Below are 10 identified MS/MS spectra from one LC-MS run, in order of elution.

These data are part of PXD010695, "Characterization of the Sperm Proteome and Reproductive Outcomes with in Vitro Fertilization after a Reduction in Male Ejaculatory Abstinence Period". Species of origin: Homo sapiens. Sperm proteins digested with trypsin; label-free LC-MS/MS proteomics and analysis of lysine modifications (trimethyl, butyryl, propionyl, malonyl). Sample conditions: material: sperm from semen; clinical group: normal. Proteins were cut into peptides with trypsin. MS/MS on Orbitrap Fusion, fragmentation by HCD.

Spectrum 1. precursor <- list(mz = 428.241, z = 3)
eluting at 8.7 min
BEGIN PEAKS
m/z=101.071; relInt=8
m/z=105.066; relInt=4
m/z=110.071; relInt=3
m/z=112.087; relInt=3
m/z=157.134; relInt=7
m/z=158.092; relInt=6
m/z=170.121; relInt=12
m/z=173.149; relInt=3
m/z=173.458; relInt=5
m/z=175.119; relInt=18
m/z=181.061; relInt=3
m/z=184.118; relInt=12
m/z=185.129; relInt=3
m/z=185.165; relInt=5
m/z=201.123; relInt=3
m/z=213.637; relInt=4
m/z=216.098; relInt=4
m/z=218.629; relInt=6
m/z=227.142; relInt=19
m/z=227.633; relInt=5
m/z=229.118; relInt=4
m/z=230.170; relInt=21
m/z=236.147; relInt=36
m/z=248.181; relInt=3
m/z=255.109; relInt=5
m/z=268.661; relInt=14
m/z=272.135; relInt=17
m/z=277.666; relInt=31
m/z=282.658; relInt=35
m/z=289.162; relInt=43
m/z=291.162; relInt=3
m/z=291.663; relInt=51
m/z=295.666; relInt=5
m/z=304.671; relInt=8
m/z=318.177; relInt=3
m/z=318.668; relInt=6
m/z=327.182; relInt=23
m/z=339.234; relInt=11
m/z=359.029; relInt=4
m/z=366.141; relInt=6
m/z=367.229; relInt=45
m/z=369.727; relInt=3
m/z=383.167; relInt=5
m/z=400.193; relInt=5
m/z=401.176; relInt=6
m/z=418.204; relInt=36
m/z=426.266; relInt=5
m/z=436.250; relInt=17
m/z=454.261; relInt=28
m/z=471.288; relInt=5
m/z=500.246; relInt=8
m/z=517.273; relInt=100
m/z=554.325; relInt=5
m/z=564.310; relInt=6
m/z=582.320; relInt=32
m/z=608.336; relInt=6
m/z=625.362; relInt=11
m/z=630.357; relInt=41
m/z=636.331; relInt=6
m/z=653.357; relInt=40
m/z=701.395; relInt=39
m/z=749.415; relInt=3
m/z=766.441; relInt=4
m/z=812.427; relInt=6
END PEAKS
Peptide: [TMT6plex]-HSQAIVENR (high)
Share of listed intensity explained: 80%; Organism: Homo sapiens; Precursor neutral mass: 1281.701 Da
Fragment ions: imm(Q) 101.071, imm(H) 110.071, imm(R-NH3) 112.087, AI-CO internal 157.134, y1-NH3+ 158.092, y1+ 175.119, b1++ 184.118, AI internal 185.129, VE-CO internal 201.123, SQ internal 216.098, b2-H2O++ 218.629, b2++ 227.633, VE internal 229.118, intact tag 230.170, y2-NH3+ 272.135, b3-H2O++ 282.658, y2+ 289.162, b3++ 291.663, b4-H2O++ 318.177, b4-NH3++ 318.668, b4++ 327.182, a1+ 339.234, b1+ 367.229, y3-H2O+ 400.193, y3-NH3+ 401.176, y3+ 418.204, a2+ 426.266, b2-H2O+ 436.250, b2+ 454.261, y4-NH3+ 500.246, y4+ 517.273, a3+ 554.325, b3-H2O+ 564.310, b3+ 582.320, a4+ 625.362, y5+ 630.357, b4-NH3+ 636.331, b4+ 653.357, y6+ 701.395, b5-NH3+ 749.415, b5+ 766.441, y7-NH3+ 812.427

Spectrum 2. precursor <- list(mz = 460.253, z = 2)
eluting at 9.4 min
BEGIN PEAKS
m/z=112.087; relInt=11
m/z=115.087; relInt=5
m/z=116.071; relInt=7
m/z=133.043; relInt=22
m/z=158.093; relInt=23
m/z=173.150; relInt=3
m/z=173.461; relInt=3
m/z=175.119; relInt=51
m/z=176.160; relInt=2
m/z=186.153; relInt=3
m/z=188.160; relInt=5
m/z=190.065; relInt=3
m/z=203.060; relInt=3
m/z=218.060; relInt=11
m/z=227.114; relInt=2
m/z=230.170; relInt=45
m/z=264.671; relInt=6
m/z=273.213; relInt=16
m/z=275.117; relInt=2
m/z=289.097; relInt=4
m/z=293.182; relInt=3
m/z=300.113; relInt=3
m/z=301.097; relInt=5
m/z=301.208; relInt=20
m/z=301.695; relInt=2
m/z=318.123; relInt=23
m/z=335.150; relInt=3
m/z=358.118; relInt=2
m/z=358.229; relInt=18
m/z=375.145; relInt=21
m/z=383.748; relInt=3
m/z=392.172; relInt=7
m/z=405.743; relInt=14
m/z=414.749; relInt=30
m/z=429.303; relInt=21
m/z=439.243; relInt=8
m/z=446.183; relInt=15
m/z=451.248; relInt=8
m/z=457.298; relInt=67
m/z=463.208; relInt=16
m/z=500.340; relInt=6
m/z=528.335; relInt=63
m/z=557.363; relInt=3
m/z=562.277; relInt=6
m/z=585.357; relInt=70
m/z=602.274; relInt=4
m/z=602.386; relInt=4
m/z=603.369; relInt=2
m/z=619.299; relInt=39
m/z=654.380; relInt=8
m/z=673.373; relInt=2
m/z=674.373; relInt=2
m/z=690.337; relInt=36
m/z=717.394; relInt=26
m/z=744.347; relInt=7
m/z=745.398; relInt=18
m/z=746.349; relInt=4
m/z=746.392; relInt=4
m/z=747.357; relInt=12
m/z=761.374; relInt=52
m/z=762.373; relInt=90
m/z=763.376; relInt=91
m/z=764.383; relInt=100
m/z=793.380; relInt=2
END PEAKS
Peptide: [TMT6plex]-AGVAGC[Carbamidomethyl]R (high)
Share of listed intensity explained: 51%; Organism: Homo sapiens; Precursor neutral mass: 918.491 Da
Fragment ions: imm(R-NH3) 112.087, imm(C(cam)) 133.043, y1-NH3+ 158.093, y1+ 175.119, GC[Carbamidomethyl]-CO internal 190.065, GC[Carbamidomethyl] internal 218.060, intact tag 230.170, a1+ 273.213, AGC[Carbamidomethyl] internal 289.097, b1+ 301.208, y2-NH3+ 318.123, y2+ 335.150, b2+ 358.229, y3-NH3+ 375.145, y3+ 392.172, a3+ 429.303, y4-NH3+ 446.183, p-H2O++ 451.248, b3+ 457.298, y4+ 463.208, a4+ 500.340, b4+ 528.335, a5+ 557.363, y5+ 562.277, b5+ 585.357, y6-NH3+ 602.274, y6+ 619.299

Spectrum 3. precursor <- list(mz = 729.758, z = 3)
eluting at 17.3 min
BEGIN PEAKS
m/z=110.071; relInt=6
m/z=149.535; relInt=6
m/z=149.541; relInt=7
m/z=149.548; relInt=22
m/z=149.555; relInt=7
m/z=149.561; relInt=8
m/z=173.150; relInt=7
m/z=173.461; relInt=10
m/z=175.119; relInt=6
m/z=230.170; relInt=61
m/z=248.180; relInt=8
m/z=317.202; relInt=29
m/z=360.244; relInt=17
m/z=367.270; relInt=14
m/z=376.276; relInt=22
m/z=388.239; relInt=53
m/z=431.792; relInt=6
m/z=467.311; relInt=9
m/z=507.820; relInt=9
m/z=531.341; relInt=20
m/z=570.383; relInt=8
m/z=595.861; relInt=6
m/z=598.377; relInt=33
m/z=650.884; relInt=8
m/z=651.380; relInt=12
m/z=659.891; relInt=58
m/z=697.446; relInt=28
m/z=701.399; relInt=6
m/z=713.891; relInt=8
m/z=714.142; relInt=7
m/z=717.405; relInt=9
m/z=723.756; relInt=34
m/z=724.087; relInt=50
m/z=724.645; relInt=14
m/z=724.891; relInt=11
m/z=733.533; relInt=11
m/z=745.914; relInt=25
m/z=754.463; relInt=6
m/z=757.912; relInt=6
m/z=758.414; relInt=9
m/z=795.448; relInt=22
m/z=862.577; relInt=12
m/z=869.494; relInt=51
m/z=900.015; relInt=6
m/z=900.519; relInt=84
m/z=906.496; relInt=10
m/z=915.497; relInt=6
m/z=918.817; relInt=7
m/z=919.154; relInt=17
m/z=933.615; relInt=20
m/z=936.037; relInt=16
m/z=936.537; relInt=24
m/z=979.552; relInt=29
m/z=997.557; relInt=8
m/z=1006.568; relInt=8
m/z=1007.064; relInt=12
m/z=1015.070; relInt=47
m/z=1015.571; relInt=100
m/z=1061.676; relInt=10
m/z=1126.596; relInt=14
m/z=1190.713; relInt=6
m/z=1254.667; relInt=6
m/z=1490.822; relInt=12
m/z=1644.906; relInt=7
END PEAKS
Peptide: [TMT6plex]-SAPIVGDQEQAEK[TMT6plex]K[TMT6plex] (high)
Share of listed intensity explained: 67%; Organism: Homo sapiens; Precursor neutral mass: 2186.252 Da
Fragment ions: intact tag 230.170, b1+ 317.202, a2+ 360.244, y2++ 367.270, y1+ 376.276, b2+ 388.239, y3++ 431.792, y4++ 467.311, y5++ 531.341, a4+ 570.383, y6++ 595.861, b4+ 598.377, y7-H2O++ 650.884, y7-NH3++ 651.380, y7++ 659.891, b5+ 697.446, y8++ 717.405, p-H2O+++ 723.756, p-NH3+++ 724.087, y2+ 733.533, y9++ 745.914, b6+ 754.463, y10++ 795.448, y3+ 862.577, b7+ 869.494, y12++ 900.519, b13++ 906.496, y4+ 933.615, y13++ 936.037, y13++ isotope 936.537, b8+ 997.557, y5+ 1061.676, b9+ 1126.596, y6+ 1190.713, y9+ 1490.822

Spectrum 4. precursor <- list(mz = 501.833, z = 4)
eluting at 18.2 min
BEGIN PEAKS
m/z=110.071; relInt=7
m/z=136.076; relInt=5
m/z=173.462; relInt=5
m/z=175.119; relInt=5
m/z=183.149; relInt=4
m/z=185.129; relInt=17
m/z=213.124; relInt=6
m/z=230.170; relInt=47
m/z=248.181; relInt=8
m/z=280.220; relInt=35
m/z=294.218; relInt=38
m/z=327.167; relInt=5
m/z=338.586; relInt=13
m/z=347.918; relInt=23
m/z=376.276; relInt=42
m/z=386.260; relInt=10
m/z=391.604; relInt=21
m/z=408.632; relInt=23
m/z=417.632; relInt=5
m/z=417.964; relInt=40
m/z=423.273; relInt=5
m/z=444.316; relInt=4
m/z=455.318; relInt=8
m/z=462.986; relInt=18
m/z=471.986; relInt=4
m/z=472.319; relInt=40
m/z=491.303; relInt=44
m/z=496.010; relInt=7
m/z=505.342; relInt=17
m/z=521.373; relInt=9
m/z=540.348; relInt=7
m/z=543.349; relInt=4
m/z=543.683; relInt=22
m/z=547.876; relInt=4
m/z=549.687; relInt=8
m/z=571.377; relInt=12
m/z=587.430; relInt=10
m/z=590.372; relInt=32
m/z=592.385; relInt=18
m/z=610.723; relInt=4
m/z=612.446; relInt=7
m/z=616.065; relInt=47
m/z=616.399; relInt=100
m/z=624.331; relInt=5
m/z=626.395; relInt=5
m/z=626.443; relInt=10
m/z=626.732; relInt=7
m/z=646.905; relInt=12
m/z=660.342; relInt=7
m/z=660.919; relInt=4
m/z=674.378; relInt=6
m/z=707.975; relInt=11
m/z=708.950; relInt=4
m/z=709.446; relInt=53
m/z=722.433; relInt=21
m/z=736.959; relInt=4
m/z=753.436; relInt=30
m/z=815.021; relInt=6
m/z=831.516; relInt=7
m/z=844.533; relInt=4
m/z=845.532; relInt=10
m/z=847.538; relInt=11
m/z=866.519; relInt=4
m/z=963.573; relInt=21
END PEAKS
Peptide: [TMT6plex]-K[TMT6plex]PK[TMT6plex]PIYVDK[TMT6plex] (high)
Share of listed intensity explained: 50%; Organism: Homo sapiens; Precursor neutral mass: 2003.303 Da
Fragment ions: imm(Y) 136.076, intact tag 230.170, b1++ 294.218, b3+++ 347.918, y1+ 376.276, b5+++ 417.964, PK[TMT6plex] internal 455.318, b6+++ 472.319, y2+ 491.303, b7+++ 505.342, b3++ 521.373, b8+++ 543.683, b1+ 587.430, y3+ 590.372, b5++ 626.443, y7++ 660.919, b6++ 707.975, y8++ 709.446, y4+ 753.436, b8++ 815.021, y5+ 866.519, y6+ 963.573

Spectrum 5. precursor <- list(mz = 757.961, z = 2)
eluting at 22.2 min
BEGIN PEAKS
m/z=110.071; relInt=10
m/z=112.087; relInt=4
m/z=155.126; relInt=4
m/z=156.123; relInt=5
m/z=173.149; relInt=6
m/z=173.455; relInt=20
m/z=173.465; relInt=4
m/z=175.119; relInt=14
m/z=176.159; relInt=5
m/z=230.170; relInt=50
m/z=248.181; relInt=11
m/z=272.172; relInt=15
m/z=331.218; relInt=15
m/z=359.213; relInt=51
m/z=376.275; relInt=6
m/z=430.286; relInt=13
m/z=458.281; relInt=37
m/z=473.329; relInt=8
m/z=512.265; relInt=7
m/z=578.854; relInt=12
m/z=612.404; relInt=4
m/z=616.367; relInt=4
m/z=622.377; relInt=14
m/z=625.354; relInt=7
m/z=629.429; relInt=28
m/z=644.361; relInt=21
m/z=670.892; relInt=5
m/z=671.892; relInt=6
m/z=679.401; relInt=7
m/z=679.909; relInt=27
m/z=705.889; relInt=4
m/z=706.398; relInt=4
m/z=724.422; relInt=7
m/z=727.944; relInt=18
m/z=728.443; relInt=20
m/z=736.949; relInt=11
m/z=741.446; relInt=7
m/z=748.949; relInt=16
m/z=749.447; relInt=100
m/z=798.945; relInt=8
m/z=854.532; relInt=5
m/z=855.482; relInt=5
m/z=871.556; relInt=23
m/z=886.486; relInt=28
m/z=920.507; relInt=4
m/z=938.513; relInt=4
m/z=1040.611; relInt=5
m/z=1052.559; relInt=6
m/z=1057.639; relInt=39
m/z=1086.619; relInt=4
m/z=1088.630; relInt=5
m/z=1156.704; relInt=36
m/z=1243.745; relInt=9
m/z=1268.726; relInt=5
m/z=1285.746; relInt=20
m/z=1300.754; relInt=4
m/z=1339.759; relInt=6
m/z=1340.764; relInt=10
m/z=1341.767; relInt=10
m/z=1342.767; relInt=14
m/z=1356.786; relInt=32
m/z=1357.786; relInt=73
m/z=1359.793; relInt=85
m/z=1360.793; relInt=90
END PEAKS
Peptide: [TMT6plex]-EVWLEK[TMT6plex]PR (high)
Share of listed intensity explained: 48%; Organism: Homo sapiens; Precursor neutral mass: 1513.907 Da
Fragment ions: imm(R-NH3) 112.087, y1+ 175.119, intact tag 230.170, y2+ 272.172, a1+ 331.218, b1+ 359.213, a2+ 430.286, b2+ 458.281, y7++ 578.854, y3-NH3+ 612.404, a3+ 616.367, b6++ 622.377, y3+ 629.429, b3+ 644.361, y4-NH3+ 741.446, p-H2O++ 748.949, p-NH3++ 749.447, y5-NH3+ 854.532, y5+ 871.556, b5+ 886.486, y6-NH3+ 1040.611, y6+ 1057.639, y7+ 1156.704, b6+ 1243.745

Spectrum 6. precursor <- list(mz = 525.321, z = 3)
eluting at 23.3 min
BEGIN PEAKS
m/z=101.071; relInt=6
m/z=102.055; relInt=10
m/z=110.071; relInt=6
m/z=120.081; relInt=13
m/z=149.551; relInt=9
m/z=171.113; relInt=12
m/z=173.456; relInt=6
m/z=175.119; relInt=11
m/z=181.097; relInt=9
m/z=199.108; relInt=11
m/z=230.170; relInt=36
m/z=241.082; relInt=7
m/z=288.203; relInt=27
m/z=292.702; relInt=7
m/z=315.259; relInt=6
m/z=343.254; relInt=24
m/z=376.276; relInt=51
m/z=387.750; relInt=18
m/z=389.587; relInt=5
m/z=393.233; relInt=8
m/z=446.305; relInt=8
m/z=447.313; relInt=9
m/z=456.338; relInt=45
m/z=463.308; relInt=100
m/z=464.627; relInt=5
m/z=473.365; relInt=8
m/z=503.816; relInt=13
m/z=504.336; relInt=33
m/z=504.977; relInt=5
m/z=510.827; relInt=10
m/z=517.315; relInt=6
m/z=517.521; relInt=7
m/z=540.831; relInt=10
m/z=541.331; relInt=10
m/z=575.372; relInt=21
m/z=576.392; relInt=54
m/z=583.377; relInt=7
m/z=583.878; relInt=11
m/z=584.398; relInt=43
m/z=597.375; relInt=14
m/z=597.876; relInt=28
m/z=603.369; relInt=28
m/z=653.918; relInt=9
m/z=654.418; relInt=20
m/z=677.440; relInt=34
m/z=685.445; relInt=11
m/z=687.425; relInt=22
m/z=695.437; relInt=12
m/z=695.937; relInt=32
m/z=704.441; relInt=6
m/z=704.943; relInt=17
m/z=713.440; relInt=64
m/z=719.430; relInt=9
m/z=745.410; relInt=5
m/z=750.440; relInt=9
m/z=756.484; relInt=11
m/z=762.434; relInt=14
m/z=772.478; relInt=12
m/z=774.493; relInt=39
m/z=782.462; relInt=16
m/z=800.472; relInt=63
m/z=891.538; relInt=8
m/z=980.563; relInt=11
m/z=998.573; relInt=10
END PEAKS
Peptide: [TMT6plex]-LIQESPTLSK[TMT6plex] (fairly high)
Share of listed intensity explained: 58%; Organism: Homo sapiens; Precursor neutral mass: 1572.941 Da
Fragment ions: imm(Q) 101.071, imm(E) 102.055, PT-CO internal 171.113, PT-H2O internal 181.097, PT internal 199.108, intact tag 230.170, a1+ 315.259, b1+ 343.254, y1+ 376.276, y5++ 387.750, b2+ 456.338, y2+ 463.308, y3+ 576.392, b3+ 584.398, y4+ 677.440, a4+ 685.445, b4+ 713.440, y5-H2O+ 756.484, a5+ 772.478, y5+ 774.493, b5-H2O+ 782.462, b5+ 800.472, b7-H2O+ 980.563, b7+ 998.573

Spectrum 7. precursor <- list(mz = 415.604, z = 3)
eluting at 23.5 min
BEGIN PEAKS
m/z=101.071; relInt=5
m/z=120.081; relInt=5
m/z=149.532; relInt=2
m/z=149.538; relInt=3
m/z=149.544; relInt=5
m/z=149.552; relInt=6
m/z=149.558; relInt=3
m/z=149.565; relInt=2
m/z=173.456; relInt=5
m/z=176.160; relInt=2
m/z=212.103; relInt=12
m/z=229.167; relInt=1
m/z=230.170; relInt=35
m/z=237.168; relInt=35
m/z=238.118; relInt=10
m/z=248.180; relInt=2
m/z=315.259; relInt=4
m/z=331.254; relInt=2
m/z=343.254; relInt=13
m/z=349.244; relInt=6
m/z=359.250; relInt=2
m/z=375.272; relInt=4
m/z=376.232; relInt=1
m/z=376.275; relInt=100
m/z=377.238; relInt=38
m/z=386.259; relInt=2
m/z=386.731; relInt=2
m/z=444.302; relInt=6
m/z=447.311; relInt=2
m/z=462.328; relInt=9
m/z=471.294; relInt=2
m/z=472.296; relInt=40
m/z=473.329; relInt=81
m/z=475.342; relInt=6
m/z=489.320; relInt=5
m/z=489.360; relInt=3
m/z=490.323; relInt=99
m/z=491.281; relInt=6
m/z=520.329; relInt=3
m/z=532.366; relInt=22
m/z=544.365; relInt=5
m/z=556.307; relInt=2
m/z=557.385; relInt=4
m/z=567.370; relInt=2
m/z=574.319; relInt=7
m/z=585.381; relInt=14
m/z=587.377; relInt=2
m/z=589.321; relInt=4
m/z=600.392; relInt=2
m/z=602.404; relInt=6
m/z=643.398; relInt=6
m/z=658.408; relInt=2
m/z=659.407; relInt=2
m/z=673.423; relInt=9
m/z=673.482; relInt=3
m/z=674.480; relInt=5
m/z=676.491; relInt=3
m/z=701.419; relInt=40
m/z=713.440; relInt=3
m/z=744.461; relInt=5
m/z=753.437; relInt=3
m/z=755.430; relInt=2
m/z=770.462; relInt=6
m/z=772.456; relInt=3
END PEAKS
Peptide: [TMT6plex]-LELQGVK[TMT6plex] (high)
Share of listed intensity explained: 37%; Organism: Homo sapiens; Precursor neutral mass: 1243.790 Da
Fragment ions: imm(Q) 101.071, intact tag 230.170, a1+ 315.259, b1+ 343.254, y1-NH3+ 359.250, y1+ 376.275, a2+ 444.302, b2+ 472.296, y2+ 475.342, y3+ 532.366, a3+ 557.385, b3-H2O+ 567.370, b3+ 585.381, y4-NH3+ 643.398, b4+ 713.440, b5-NH3+ 753.437, b5+ 770.462
Likely also present: [TMT6plex]-FLPNAPK[TMT6plex]/3 at m/z 415.60, with y2+ 473.329, b2+ 490.323, y3+ 544.365, b3+ 587.377, y4+ 658.408, b4+ 701.419, b5+ 772.456

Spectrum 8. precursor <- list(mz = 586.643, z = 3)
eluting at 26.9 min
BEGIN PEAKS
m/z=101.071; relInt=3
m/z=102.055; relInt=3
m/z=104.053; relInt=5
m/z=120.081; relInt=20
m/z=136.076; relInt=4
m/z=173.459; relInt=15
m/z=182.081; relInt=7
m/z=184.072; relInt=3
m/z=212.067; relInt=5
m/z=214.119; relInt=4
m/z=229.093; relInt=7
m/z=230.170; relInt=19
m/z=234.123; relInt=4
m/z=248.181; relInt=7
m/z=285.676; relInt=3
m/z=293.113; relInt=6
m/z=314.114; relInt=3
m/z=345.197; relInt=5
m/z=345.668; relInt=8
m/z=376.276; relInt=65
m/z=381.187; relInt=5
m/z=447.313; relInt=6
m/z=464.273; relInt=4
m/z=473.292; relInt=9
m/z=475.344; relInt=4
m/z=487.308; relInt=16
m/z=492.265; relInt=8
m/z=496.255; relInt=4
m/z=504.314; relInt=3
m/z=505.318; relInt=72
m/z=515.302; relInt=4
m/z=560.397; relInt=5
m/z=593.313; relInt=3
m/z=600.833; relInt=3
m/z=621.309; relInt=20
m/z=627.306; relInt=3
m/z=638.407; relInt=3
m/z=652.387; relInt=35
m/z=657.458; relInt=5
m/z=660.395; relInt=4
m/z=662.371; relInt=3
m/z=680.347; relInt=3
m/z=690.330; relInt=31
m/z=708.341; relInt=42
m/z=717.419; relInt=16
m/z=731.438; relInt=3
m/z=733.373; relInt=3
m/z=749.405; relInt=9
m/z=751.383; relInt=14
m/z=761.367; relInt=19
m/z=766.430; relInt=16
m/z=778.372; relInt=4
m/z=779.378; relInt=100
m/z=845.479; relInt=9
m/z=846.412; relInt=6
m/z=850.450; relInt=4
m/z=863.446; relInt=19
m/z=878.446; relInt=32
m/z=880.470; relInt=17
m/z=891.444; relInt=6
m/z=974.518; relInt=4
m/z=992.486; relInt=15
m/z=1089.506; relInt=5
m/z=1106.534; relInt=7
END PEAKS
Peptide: [TMT6plex]-DFESAVNNFEK[TMT6plex] (high)
Share of listed intensity explained: 77%; Organism: Homo sapiens; Precursor neutral mass: 1756.907 Da
Fragment ions: imm(E) 102.055, imm(F) 120.081, VN internal 214.119, NN internal 229.093, intact tag 230.170, b1+ 345.197, y1+ 376.276, a2+ 464.273, y2-H2O+ 487.308, b2+ 492.265, y2+ 505.318, a3+ 593.313, b3+ 621.309, y3+ 652.387, a4+ 680.347, b4-H2O+ 690.330, b4+ 708.341, y4-NH3+ 749.405, a5+ 751.383, b5-H2O+ 761.367, y4+ 766.430, b5+ 779.378, a6+ 850.450, y5-NH3+ 863.446, b6+ 878.446, y5+ 880.470, b7+ 992.486, b8-NH3+ 1089.506, b8+ 1106.534

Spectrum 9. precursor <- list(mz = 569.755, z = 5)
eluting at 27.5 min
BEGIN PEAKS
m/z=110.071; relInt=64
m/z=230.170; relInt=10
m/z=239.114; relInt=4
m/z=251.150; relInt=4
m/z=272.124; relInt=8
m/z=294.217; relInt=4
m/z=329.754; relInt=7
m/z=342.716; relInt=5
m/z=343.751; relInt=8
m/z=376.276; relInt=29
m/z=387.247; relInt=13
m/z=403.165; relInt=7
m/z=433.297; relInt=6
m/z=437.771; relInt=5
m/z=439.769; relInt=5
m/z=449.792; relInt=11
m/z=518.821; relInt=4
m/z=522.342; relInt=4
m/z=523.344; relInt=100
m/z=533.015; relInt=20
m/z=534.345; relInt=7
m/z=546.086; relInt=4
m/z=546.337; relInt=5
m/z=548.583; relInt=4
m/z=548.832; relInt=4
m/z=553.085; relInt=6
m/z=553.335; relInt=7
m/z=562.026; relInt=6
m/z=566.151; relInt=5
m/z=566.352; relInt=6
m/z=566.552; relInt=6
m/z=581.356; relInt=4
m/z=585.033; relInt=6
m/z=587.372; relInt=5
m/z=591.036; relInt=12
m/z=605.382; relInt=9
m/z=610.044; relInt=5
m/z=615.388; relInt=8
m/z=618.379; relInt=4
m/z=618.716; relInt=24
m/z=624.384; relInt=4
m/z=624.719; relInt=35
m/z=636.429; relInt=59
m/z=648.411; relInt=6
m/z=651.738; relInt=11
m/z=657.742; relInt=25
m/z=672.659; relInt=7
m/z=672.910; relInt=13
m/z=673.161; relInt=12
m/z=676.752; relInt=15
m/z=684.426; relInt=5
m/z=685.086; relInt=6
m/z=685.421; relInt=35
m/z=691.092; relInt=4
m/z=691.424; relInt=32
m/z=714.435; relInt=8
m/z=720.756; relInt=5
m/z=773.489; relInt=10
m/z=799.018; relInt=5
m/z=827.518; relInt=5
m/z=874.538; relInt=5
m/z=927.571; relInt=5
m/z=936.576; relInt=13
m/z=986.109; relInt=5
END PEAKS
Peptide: [TMT6plex]-K[TMT6plex]VPDK[TMT6plex]LLDSSTVTHLFK[TMT6plex] (high)
Share of listed intensity explained: 64%; Organism: Homo sapiens; Precursor neutral mass: 2843.739 Da
Fragment ions: imm(H) 110.071, intact tag 230.170, TH internal 239.114, HL internal 251.150, b1++ 294.217, b2++ 343.751, y1+ 376.276, y4++ 387.247, y5++ 437.771, b4++ 449.792, y2+ 523.344, b8+++ 533.015, b9+++ 562.026, p-H2O^5 566.151, p-NH3^5 566.352, p-NH3^5 isotope 566.552, b10+++ 591.036, b11+++ 624.719, y3+ 636.429, b12+++ 657.742, b13+++ 691.424, y4+ 773.489, b8++ 799.018, y5+ 874.538, b11-H2O++ 927.571, b11++ 936.576, b12++ 986.109

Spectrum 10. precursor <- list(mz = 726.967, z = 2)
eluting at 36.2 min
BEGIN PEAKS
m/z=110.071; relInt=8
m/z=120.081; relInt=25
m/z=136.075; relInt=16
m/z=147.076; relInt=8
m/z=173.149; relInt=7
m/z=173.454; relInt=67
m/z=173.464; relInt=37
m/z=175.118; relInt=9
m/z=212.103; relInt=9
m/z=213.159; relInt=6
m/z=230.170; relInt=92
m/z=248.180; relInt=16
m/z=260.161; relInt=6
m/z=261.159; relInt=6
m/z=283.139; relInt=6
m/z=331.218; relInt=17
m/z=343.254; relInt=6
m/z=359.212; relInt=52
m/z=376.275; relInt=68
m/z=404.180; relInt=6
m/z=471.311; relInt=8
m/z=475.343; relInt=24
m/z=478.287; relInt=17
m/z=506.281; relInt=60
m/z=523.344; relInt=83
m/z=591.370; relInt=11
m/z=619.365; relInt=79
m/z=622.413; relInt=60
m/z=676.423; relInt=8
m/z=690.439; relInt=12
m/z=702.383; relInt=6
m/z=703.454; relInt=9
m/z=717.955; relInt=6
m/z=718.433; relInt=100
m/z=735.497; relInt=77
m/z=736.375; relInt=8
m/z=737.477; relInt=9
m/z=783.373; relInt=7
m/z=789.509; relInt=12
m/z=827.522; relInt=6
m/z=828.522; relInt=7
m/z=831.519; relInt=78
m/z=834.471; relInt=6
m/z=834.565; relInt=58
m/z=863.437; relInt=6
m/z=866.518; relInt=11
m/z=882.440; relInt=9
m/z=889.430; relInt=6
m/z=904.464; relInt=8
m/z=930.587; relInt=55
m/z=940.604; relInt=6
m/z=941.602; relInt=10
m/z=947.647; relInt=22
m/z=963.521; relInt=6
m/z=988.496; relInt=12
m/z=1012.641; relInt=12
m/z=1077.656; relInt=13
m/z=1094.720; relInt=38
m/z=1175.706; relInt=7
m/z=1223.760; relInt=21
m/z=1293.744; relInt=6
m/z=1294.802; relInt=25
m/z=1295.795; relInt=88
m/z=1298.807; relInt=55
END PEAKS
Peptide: [TMT6plex]-EFLVLVFK[TMT6plex] (high)
Share of listed intensity explained: 63%; Organism: Homo sapiens; Precursor neutral mass: 1451.919 Da
Fragment ions: imm(F) 120.081, LV internal 213.159, intact tag 230.170, FL internal 261.159, a1+ 331.218, b1+ 359.212, y1+ 376.275, a2+ 478.287, b2+ 506.281, y2+ 523.344, a3+ 591.370, b3+ 619.365, y3+ 622.413, a4+ 690.439, p-H2O++ 717.955, b4+ 718.433, y4+ 735.497, b5+ 831.519, y5+ 834.565, b6+ 930.587, y6+ 947.647, b7+ 1077.656, y7+ 1094.720